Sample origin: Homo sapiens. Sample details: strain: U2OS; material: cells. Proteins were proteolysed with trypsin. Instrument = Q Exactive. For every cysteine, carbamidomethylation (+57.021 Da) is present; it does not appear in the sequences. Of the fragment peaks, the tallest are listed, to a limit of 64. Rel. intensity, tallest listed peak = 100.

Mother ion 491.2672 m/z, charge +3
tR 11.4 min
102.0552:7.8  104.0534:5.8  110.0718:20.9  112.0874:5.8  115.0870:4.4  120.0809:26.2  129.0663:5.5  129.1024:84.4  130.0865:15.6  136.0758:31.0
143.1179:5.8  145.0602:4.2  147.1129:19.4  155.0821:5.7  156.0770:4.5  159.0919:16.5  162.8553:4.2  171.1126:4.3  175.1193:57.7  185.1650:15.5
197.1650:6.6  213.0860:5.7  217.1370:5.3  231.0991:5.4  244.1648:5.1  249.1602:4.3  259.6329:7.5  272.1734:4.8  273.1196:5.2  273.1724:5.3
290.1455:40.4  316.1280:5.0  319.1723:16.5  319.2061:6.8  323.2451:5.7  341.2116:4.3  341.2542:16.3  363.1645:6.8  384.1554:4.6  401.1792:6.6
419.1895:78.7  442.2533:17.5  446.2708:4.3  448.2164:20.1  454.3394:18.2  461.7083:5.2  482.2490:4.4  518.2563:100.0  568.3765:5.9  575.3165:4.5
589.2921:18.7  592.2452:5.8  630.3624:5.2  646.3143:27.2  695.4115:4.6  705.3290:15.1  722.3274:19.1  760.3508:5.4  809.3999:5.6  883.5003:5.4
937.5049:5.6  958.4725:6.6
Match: KLVINSGNGAVEDR 0.99
Formula: C61H106N20O22 | Monoisotopic mass: 1470.7791 Da | Error: +0.5 ppm | Share of listed intensity explained: 52% | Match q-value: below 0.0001 | Taxon: Homo sapiens | Precursor neutral mass: 1470.780 Da | Order taken from the database: K1-V3, S6-G7
Assigned peaks: 175.1193 y1, 290.1455 y2, 419.1895 y3, 518.2563 y4, 259.6329 y4^2, 589.2921 y5, 646.3143 y6, 760.3508 y7, 341.2542 b3, 454.3394 b4, 568.3765 b5, 883.5003 b9, 442.2533 b9^2, 273.1196 y2-17, 401.1792 y3-18, 323.2451 b3-18, 319.2061 b6-18^2, 695.4115 b7-17, 937.5049 b10-17, 129.0663 internal-GA, 143.1179 internal-AV-28, 145.0602 internal-SG, 171.1126 internal-AV, 102.0552 immonium E, 112.0874 immonium R-17